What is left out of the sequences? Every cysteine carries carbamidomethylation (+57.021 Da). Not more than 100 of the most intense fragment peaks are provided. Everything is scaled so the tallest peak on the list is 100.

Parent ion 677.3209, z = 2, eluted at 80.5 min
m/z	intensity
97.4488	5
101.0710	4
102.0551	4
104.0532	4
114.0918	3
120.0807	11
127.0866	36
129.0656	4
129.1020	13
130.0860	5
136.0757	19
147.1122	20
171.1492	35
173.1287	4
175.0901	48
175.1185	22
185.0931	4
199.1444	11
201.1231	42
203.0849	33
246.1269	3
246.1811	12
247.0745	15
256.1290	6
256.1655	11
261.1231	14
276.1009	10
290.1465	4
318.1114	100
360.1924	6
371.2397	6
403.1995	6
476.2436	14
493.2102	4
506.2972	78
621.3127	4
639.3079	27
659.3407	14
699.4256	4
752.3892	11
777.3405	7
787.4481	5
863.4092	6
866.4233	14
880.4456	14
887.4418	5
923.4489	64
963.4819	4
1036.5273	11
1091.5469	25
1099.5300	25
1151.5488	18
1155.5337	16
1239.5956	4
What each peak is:
147.1122 → y1
246.1811 → y2
506.2972 → y4
866.4233 → y8
923.4489 → y9
1036.5273 → y10
1151.5488 → y11
203.0849 → b2
318.1114 → b3
129.1020 → y1-H2O
130.0860 → y1-NH3
175.0901 → a2
247.0745 → internal MD
261.1231 → internal PY
360.1924 → internal PYV
104.0532 → M immonium
136.0757 → Y immonium
Peptide matches: {"AMDIGGTSDPYVK": "99%"}
Precursor mass error: -0.7 ppm; Explained intensity: 53%; Backbone bonds with an ion: 7 of 12; Protein: Synaptotagmin-7 (Syt7, Q9R0N7); Position in protein: 295-307; Protein's organism: Mus musculus
Probable second peptide in the scan: VVGAM(+15.99)QLYSVDR (2+), giving y1 175.1185, b2 199.1444, b3 256.1655, y2 290.1465, y4 476.2436, y5 639.3079, y6 752.3892, y7 880.4456

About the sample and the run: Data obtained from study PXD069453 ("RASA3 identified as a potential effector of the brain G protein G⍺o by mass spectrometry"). Sample from Mus musculus. Sample details: material: whole brain lysate immunoprecipitate; treatment: control IgG IP; extract: gel plug in-gel tryptic digest. Digestion enzyme: trypsin. Instrument: Q Exactive Plus.